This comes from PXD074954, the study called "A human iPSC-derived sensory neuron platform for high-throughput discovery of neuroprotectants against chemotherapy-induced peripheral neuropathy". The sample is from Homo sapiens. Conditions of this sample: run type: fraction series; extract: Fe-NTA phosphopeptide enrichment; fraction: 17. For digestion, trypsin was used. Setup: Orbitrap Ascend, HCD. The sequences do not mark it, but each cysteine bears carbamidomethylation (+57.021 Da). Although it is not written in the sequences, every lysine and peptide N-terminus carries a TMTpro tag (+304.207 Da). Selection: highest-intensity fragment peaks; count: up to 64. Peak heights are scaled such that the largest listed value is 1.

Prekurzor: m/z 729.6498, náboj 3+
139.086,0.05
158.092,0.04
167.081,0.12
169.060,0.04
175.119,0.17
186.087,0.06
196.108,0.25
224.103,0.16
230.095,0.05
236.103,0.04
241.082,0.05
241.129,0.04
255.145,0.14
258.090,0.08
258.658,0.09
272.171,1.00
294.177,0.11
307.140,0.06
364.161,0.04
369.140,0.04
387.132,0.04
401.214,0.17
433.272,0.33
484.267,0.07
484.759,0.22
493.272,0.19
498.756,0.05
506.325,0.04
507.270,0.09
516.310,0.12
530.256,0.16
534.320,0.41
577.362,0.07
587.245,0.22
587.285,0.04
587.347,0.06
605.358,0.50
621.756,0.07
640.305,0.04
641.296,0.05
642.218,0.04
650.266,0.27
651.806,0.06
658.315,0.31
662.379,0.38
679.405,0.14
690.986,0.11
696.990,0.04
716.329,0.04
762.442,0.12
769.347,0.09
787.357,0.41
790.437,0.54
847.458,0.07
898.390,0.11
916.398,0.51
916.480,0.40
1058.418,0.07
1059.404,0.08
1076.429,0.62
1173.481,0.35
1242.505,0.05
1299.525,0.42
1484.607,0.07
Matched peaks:
* 175.12 = y1
* 272.17 = y2
* 401.21 = y3
* 530.26 = y4
* 658.32 = y5
* 787.36 = y6
* 916.40 = y7
* 1076.43 = y8
* 1173.48 = y9
* 587.25 = y9++
* 433.27 = b1
* 534.32 = b2
* 605.36 = b3
* 662.38 = b4
* 790.44 = b5
* 847.46 = b6
* 158.09 = y1-NH3
* 255.15 = y2-NH3
* 640.31 = y5-H2O
* 769.35 = y6-H2O
* 898.39 = y7-H2O
* 1058.42 = y8-H2O
* 1059.40 = y8-NH3
* 1242.51 = y10-H3PO4
* 621.76 = y10-H3PO4++
* 1299.53 = y11-H3PO4
* 650.27 = y11-H3PO4++
* 1484.61 = y13-H3PO4
* 516.31 = b2-H2O
* 587.35 = b3-H2O
* 916.48 = b7-H3PO4
* 506.33 = a2
* 577.36 = a3
* 762.44 = a5
* 696.99 = precursor-H3PO4+++
* 186.09 = internal-GQ
* 230.10 = internal-PC-CO
* 258.09 = internal-PC
* 387.13 = internal-PCE
Proposed sequence: QTAGQGS(ph)PCEEQEEPR - confident
Modified residues: phosphorylation on S7
Molecular formula: C78[13C]7H137N24[15N]2O37PS
Calculated mass: 2185.9272 Da
Intensity explained: 80%
Organism: Homo sapiens
Observed mass: 2185.928 Da
Order not fixed by the main ion series: none